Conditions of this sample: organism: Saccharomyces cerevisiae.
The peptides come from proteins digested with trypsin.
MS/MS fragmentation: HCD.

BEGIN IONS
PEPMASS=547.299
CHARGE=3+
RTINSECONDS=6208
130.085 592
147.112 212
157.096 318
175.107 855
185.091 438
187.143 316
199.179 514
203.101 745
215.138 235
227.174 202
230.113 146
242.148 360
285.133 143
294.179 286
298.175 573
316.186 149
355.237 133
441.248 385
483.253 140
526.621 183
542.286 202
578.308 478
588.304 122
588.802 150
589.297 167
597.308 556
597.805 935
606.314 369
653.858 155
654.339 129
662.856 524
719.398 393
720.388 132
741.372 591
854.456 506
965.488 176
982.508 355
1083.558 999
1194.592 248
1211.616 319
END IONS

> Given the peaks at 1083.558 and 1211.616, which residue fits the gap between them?
Spacing 128.058 -> glutamine (Q), residue mass 128.059.

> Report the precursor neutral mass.
The calculation (m/z − 1.00728) × 3 returns 1638.875 Da.

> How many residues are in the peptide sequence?
13 residues.

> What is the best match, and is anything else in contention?
TTLLQTQLYHFFK
Confidence: 99%

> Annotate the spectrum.
y(8)	1083.56
y(9)-NH3++	597.81
a(2)	175.11
b(2)	203.10
y(1)-NH3	130.09
y(5)	741.37
b(3)-H2O	298.18
y(9)-H2O++	597.31
y(10)++	662.86
int LL-CO	199.18
y(6)	854.46
y(4)	578.31
b(2)-H2O	185.09
y(11)++	719.40
y(3)	441.25
y(9)++	606.31
int LQ	242.15
y(7)	982.51
y(9)	1211.62
int TL-CO	187.14
y(2)	294.18
y(9)-NH3	1194.59
int TL	215.14
y(1)	147.11
int LL	227.17
y(8)++	542.29
y(7)-NH3	965.49
y(10)-H2O++	653.86
b(3)	316.19
int QT	230.11
int HF	285.13
y(7)-NH3++	483.25
y(10)-NH3++	654.34

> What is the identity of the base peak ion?
The peak at m/z 1083.558 is y(8): the last 8 residues (TQLYHFFK), charge 1+.

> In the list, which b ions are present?
b2 and b3.

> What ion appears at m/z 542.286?
m/z 542.286 = y(8)++; the last 8 residues (TQLYHFFK), charge 2+.

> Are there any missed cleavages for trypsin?
No missed sites.